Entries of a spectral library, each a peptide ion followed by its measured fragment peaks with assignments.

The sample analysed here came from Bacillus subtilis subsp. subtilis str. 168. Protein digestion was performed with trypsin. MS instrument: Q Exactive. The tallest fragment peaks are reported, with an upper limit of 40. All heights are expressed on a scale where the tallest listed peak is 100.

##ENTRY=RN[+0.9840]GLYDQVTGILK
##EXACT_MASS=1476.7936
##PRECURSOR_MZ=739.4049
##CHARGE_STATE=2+
# m/z (Th)|Intensity|Ion
104.02|6|
106.03|6|
129.10|30|y1-18
130.09|18|y1-17
136.08|4|imm(Y)
143.12|3|
147.11|37|y1
173.13|3|
175.12|11|
187.14|8|
190.04|3|
192.07|9|
213.09|4|
224.04|7|
242.19|7|y2-18
244.17|3|
260.20|39|y2
272.14|100|b2
373.28|3|y3
430.30|10|y4
531.35|10|y5
605.31|3|b5
720.33|13|b6
730.89|3|prec-17(2+)
758.48|5|y7
786.43|6|
848.39|17|b7
919.47|5|
947.47|14|b8
1030.50|5|b9-18
1048.51|8|b9
1062.63|9|
1087.52|9|b10-18
1105.53|34|b10
1190.62|16|a11
1206.67|31|y11
1218.61|25|b11
1303.70|8|y12-18
1331.69|7|b12
1477.80|75|prec
$$$$
Reliability: 99%

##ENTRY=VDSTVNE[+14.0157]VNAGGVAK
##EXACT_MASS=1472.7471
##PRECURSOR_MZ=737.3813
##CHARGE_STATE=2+
# m/z (Th)|Intensity|Ion
129.10|11|y1-18
130.09|6|y1-17
138.06|25|
147.11|16|y1
161.09|8|int. ST-28
168.07|8|
169.10|14|
171.08|10|int. ST-18
173.13|12|
186.08|6|
187.11|22|a2
189.09|8|int. ST
203.07|8|int. DS
204.09|18|
210.89|10|
214.12|8|int. VN
215.10|56|b2
218.15|27|y2
224.04|81|
258.11|11|int. NE[+14.0157]
268.09|10|
270.15|13|
284.12|13|b3-18
286.10|25|
302.14|9|b3
317.22|7|y3
340.15|7|
357.18|25|int. VNE[+14.0157]
367.16|28|
385.17|61|b4-18
403.18|16|b4
431.26|26|y5
502.30|13|y6
517.13|11|
616.34|54|y7
715.41|39|y8
858.47|28|y9
972.51|100|y10
1071.58|26|y11
1259.64|7|
$$$$
Reliability: 90%